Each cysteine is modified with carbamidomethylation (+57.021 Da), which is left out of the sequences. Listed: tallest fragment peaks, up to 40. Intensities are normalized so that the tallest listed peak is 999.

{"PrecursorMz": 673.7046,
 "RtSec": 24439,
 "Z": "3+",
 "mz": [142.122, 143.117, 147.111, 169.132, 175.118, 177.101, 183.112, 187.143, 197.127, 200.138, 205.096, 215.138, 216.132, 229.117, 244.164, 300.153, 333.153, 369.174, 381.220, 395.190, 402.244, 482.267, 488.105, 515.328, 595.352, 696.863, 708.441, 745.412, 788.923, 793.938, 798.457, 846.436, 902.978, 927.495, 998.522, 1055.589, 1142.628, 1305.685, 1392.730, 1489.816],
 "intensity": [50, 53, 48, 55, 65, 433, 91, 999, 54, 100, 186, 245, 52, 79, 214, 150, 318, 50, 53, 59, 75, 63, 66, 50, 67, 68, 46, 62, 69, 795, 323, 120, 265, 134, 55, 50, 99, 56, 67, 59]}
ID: TILDALSYSKEPWILNR [almost certain]
PTMs: none
Mass error: +4.1 ppm
Intensity explained: 51%
Backbone bonds with an ion: 12 of 16
Observed mass: 2018.092 Da
Matched peaks:
mz,ion
175.118,y1
187.143,a2
197.127,b2-H2O
215.138,b2
216.132,internal SK
229.117,internal LD
300.153,internal LDA
402.244,y3
515.328,y4
696.863,y11++
788.923,y13++
798.457,y6
846.436,y14++
902.978,y15++
927.495,y7
1055.589,y8
1142.628,y9
1305.685,y10
1392.730,y11

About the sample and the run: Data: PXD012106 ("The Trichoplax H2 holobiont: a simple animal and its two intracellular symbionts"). The sample analysed here came from Trichoplax sp. H2. Experimental condition: material: whole animals. Digestion protease: trypsin. Which instrument and fragmentation? Q Exactive and HCD.